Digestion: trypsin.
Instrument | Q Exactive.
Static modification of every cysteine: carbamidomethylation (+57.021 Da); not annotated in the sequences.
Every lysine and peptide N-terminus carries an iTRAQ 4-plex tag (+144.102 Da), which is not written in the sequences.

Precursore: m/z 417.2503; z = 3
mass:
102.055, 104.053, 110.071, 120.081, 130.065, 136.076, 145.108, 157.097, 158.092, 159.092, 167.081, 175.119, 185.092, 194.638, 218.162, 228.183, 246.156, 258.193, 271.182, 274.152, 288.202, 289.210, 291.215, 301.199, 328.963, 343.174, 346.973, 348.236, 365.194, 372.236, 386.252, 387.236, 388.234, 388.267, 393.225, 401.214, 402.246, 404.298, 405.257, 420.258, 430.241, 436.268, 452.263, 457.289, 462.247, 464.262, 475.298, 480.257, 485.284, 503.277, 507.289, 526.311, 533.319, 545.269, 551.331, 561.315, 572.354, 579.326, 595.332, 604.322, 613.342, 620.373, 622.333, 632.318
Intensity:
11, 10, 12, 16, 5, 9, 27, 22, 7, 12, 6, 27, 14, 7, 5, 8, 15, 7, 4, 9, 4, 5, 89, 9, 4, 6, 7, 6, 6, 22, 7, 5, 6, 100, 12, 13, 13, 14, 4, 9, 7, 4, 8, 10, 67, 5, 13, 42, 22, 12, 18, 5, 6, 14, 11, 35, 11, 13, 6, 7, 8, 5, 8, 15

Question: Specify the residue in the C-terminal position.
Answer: K (lysine).

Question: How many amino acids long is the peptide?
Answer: The peptide is 9 residues long.

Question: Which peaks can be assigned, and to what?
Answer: 388.27 [y2] | 291.22 [y1] | 462.25 [b3-H2O] | 480.26 [b3] | 561.32 [b4-H2O] | 145.11 [cleaved tag] | 157.10 [int PS-CO] | 120.08 [F immonium] | 246.16 [b1] | 185.09 [int PS] | 579.33 [b4] | 475.30 [y3] | 393.23 [b2] | 572.35 [y4] | 551.33 [a4] | 457.29 [y3-H2O] | 420.26 [y7-H2O^2+] | 452.26 [a3] | 194.64 [y2^2+] | 167.08 [int PS-H2O] | 218.16 [a1]

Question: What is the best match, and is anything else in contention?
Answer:
1. TFSVVPSPK | firm

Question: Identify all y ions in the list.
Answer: y1, y2, y3 and y4.

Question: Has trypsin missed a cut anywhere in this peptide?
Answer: No missed sites.

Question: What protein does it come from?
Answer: Tubulin beta-3 chain (Tubb3, Q9ERD7), residues 166 to 174; number of other genes with the same peptide: 3.